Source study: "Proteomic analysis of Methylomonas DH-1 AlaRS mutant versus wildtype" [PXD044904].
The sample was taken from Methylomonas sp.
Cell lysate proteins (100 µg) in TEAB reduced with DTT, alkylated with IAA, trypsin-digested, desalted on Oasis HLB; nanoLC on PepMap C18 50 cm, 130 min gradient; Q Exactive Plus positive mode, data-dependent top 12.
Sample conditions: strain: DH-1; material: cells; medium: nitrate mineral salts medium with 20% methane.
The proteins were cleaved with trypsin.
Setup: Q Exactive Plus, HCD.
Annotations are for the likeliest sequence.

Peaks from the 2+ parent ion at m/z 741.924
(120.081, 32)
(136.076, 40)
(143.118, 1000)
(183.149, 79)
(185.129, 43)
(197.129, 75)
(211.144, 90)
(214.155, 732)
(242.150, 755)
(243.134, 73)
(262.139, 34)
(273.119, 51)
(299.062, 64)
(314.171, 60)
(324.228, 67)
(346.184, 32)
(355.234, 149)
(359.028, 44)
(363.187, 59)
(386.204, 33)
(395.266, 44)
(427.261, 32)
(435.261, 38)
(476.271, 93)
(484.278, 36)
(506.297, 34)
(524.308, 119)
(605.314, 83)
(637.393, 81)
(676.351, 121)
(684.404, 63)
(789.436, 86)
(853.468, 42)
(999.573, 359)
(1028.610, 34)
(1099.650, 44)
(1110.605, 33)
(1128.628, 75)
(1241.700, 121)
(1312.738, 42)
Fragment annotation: 143.12 a1; 242.15 b2; 214.16 a2; 999.57 y9; 355.23 b3; 676.35 y6; 1241.70 y11; 524.31 internal-PLLAE; 476.27 y4; 211.14 internal-PL; 789.44 y7; 605.31 y5; 637.39 internal-PLLAEL; 183.15 internal-PL-CO; 243.13 internal-LE; 324.23 internal-PLL; 314.17 internal-ALE; 363.19 y3; 395.27 internal-PLLA; 185.13 internal-AL; 1312.74 y12; 484.28 b4; 262.14 y2; 1110.61 y10-H2O
Proposed sequence: [+57.0215]-LALEPLLAELTDK
Chance of being right: 0.85
Modifications: carbamidomethylation on the N-terminus
Formula: C67H115N15O22
Cleavages seen: 10 of 12
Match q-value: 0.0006
Stretches of unproven order: P5-L6, D12-K13